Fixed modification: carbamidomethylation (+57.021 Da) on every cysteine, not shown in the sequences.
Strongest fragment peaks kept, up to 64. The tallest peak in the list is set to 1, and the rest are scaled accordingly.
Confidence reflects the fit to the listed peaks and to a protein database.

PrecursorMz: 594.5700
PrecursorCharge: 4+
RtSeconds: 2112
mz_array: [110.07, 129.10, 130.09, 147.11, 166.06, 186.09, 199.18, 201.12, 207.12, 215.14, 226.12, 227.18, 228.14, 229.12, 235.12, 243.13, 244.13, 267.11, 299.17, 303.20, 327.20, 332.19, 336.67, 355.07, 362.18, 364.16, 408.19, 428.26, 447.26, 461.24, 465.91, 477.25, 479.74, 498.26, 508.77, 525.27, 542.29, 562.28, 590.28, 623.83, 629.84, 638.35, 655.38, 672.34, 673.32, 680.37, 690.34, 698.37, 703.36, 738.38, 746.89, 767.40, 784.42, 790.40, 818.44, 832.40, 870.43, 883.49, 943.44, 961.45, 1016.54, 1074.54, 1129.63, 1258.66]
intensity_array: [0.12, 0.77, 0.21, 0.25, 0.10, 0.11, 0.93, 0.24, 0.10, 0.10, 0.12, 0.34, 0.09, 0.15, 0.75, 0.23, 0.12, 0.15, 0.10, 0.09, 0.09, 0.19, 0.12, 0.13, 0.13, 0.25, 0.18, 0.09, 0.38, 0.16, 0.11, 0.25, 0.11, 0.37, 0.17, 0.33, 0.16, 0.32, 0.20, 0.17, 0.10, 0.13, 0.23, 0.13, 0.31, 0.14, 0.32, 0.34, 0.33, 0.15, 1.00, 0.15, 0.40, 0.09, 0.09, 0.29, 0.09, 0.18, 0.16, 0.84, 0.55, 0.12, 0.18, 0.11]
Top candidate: KDLANLEVPHELPTKQDGSGVK
Probability: 0.99
Also possible: -
Modified residues: none
Elemental formula: C103H171N29O35
Theoretical neutral mass: 2374.2492 Da
Mass error: +0.7 ppm
Bond coverage: 15 of 21
Protein's organism: Homo sapiens
Measured neutral mass: 2374.251 Da
Interpreted peaks: [(110.07, "imm(H)"), (129.10, "y_1-H2O"), (130.09, "y_1-NH3"), (147.11, "y_1"), (186.09, "int(AN)"), (201.12, "int(DL-CO)"), (207.12, "int(PH-CO)"), (215.14, "int(LE-CO)"), (226.12, "b_2-H2O"), (228.14, "int(NL)"), (229.12, "int(DL)"), (235.12, "int(PH)"), (243.13, "int(LE)"), (244.13, "b_2"), (267.11, "int(HE)"), (299.17, "int(LAN)"), (303.20, "y_3"), (327.20, "int(PTK)"), (336.67, "y_7-H2O++"), (364.16, "int(PHE)"), (447.26, "y_5"), (465.91, "y_13+++"), (477.25, "int(PHEL)"), (498.26, "y_14+++"), (508.77, "y_10++"), (525.27, "b_5-NH3"), (542.29, "b_5"), (562.28, "y_6"), (623.83, "b_11++"), (629.84, "y_12++"), (638.35, "b_6-NH3"), (655.38, "b_6"), (672.34, "y_7-H2O"), (673.32, "y_7-NH3"), (680.37, "b_12++"), (690.34, "y_7"), (698.37, "y_13++"), (738.38, "y_14-NH3++"), (746.89, "y_14++"), (767.40, "b_7-NH3"), (784.42, "b_7"), (818.44, "y_8"), (883.49, "b_8"), (1016.54, "y_10"), (1129.63, "y_11"), (1258.66, "y_12")]

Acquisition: Derived from Homo sapiens. Digest: trypsin. Fragmentation type: HCD.